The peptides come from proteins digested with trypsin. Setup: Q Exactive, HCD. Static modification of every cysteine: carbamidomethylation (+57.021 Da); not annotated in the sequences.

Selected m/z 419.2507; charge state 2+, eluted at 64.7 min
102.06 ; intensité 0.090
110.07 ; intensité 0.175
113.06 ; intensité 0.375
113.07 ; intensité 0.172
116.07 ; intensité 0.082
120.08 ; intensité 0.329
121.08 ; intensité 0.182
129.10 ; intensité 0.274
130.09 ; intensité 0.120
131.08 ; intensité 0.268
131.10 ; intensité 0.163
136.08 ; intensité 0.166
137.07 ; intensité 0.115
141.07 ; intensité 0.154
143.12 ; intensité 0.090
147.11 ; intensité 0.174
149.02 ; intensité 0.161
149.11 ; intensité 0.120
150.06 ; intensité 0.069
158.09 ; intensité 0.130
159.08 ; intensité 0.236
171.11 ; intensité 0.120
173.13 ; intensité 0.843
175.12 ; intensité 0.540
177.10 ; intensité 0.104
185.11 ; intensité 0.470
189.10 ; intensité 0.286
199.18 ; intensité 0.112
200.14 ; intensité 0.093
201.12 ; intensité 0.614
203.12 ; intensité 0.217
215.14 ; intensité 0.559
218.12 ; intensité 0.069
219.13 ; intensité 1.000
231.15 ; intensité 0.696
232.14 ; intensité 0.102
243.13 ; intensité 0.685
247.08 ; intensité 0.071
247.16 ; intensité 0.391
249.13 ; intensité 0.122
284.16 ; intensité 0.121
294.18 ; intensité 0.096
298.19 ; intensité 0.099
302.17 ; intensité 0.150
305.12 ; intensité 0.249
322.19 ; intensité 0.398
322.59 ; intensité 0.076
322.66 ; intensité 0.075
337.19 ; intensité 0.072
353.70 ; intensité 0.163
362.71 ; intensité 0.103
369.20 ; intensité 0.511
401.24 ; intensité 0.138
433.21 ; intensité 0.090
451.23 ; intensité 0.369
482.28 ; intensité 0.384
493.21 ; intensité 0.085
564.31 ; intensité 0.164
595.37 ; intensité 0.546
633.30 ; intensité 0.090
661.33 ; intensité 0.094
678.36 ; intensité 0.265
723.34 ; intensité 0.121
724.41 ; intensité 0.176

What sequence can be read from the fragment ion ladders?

With a charge of 2+, the precursor at m/z 419.2507 amounts to 836.487 Da as a neutral molecule.

Start at 19.018 (water plus a proton) and follow the y series from the C-terminus:
y1 175.12: +156.10 = R
y2 232.14: +57.02 = G
y3 369.20: +137.06 = H
y4 482.28: +113.08 = L/I
y5 595.37: +113.09 = L/I
y6 724.41: +129.04 = E
What is left from the last y ion to MH+: 113.08 = L/I

Answer: the peptide is LELIHGR, with calculated mass 836.487 Da. The ladders do not distinguish L from I.

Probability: 0.99
Marked peaks:
102.06: immonium E
110.07: immonium H
158.09: y1-NH3
175.12: y1
215.14: a2
232.14: y2
243.13: b2
298.19: y5++
353.70: y6-H2O++
362.71: y6++
369.20: y3
482.28: y4
595.37: y5
724.41: y6